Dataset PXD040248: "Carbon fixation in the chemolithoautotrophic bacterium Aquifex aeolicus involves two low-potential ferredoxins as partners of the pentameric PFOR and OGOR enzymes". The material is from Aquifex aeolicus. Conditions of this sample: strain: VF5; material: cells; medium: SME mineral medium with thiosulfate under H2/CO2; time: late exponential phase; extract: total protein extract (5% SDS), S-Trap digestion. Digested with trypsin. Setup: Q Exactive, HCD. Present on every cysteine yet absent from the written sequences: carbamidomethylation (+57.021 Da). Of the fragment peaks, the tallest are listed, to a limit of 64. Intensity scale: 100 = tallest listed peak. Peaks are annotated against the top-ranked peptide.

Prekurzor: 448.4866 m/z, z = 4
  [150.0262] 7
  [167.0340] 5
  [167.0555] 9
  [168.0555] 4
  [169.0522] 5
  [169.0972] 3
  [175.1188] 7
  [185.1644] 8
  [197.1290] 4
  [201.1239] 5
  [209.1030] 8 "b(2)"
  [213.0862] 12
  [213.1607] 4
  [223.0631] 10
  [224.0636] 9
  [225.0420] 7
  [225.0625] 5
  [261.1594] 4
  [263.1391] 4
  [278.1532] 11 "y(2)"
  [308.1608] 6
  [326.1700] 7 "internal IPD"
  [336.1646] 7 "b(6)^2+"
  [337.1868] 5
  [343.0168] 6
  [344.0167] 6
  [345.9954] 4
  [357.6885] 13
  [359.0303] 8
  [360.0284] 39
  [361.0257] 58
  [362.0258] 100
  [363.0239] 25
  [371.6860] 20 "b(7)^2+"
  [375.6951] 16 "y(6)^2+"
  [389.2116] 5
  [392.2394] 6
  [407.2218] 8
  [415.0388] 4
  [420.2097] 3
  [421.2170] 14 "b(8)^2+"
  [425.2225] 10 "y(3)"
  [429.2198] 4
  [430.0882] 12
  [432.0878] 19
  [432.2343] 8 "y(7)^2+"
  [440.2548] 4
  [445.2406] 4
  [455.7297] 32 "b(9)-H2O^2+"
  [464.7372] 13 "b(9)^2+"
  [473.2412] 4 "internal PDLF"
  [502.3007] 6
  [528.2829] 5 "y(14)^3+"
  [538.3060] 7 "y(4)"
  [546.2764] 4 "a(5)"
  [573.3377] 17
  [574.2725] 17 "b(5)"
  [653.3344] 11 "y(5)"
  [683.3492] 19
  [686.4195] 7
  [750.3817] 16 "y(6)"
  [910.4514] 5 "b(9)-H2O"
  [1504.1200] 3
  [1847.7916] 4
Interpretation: AHDIHPAVSIPDLFMK
Estimated probability: 99%
Mods: none; Precursor mass error: -0.7 ppm; Bonds covered: 11 of 15; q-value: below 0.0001; Protein match: Ribonucleoside-diphosphate reductase subunit alpha (nrdA, O66503); Residues: 340-355; Organism: Aquifex aeolicus; Precursor neutral mass: 1789.917 Da